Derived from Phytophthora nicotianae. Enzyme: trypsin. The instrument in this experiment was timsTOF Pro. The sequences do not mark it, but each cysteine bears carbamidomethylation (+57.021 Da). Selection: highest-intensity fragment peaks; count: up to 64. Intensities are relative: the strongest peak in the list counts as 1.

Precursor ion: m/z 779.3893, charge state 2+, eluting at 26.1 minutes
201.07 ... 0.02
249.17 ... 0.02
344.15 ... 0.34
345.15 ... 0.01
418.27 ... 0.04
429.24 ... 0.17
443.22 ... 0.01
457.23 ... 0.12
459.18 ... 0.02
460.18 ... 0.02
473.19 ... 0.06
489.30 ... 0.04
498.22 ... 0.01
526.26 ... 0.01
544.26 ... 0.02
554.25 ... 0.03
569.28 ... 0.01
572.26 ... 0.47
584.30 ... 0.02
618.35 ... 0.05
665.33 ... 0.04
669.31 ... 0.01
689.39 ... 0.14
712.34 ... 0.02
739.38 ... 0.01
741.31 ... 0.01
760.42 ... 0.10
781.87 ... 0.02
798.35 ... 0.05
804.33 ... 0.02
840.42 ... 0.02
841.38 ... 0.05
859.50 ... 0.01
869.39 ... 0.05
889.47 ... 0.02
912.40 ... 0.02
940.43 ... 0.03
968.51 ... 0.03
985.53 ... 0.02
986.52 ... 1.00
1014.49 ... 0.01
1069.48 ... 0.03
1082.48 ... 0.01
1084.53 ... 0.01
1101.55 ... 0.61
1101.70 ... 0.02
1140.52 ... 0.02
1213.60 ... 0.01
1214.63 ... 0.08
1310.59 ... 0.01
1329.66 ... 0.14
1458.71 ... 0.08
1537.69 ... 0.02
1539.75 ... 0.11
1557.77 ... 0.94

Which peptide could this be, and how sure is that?
VEDIDPEAAQ[Deamidated]AGLTK
P(correct): 99%

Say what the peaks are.
y(4): 418.27
y(5): 489.30
y(6): 618.35
y(7): 689.39
y(8): 760.42
y(9): 889.47
y(10): 986.52
y(11): 1101.55
y(12): 1214.63
y(13): 1329.66
y(13)^2: 665.33
y(14): 1458.71
b(3): 344.15
b(4): 457.23
b(5): 572.26
b(6): 669.31
b(7): 798.35
b(8): 869.39
b(9): 940.43
b(10): 1069.48
b(11): 1140.52
b(13): 1310.59
y(10)-18: 968.51
y(11)-17: 1084.53
b(5)-18: 554.25
a(4): 429.24
precursor: 1557.77
internal-EDID: 473.19
internal-PEAAQ[Deamidated]: 498.22

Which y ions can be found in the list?
y4, y5, y6, y7, y8, y9, y10, y11, y12, y13 and y14.

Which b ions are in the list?
b3, b4, b5, b6, b7, b8, b9, b10, b11 and b13.